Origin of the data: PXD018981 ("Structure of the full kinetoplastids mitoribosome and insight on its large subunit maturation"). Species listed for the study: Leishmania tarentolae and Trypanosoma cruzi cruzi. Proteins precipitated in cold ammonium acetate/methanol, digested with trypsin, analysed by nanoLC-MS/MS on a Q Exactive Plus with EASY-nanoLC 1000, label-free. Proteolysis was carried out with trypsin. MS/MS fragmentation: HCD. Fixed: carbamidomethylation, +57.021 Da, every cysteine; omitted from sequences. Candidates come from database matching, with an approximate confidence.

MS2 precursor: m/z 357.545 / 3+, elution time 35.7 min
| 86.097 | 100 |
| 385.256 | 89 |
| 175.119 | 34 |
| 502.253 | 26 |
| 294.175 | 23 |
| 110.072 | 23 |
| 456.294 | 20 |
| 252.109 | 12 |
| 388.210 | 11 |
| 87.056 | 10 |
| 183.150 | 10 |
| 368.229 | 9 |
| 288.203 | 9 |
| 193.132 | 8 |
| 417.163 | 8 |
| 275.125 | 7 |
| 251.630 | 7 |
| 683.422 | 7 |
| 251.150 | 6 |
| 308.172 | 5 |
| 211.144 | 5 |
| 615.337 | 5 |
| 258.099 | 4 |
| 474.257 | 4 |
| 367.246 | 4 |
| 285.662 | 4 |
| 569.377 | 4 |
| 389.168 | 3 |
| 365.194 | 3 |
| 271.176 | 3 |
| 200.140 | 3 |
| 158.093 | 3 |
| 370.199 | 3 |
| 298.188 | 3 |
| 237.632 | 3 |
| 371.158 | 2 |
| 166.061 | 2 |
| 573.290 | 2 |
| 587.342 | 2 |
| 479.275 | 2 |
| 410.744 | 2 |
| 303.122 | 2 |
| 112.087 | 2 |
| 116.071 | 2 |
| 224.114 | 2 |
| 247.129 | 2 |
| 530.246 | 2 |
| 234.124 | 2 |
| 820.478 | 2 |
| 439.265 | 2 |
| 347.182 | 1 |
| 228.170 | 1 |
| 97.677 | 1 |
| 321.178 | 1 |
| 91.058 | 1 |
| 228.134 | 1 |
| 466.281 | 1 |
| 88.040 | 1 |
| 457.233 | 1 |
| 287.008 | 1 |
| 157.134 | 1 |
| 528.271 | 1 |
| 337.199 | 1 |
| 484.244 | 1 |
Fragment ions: 175.119 [y_1]; 288.203 [y_2]; 385.256 [y_3]; 193.132 [y_3++]; 456.294 [y_4]; 569.377 [y_5]; 683.422 [y_6]; 820.478 [y_7]; 410.744 [y_7++]; 479.275 [y_8++]; 251.150 [b_2]; 388.210 [b_3]; 502.253 [b_4]; 251.630 [b_4++]; 615.337 [b_5]; 308.172 [b_5++]; 158.093 [y_1-NH3]; 271.176 [y_2-NH3]; 367.246 [y_3-H2O]; 368.229 [y_3-NH3]; 439.265 [y_4-NH3]; 370.199 [b_3-H2O]; 484.244 [b_4-H2O]; 474.257 [a_4]; 587.342 [a_5]; 183.150 [internal PI-CO]; 200.140 [internal NL-CO]; 211.144 [internal PI]; 224.114 [internal HN-CO]; 228.134 [internal NL]; 247.129 [internal HH-CO]; 252.109 [internal HN]; 275.125 [internal HH]; 365.194 [internal HNL]; 389.168 [internal HHN]; 86.097 [imm(L/I)]; 87.056 [imm(N)]; 110.072 [imm(H)]; 112.087 [imm(R-NH3)]
Proposed peptide: IHHNLAPIR, very strong, 99%
Modified residues: none; Formula: C48H79N17O11; Explained intensity: 86%; Bond coverage: 8 of 8; Stretches of unproven order: none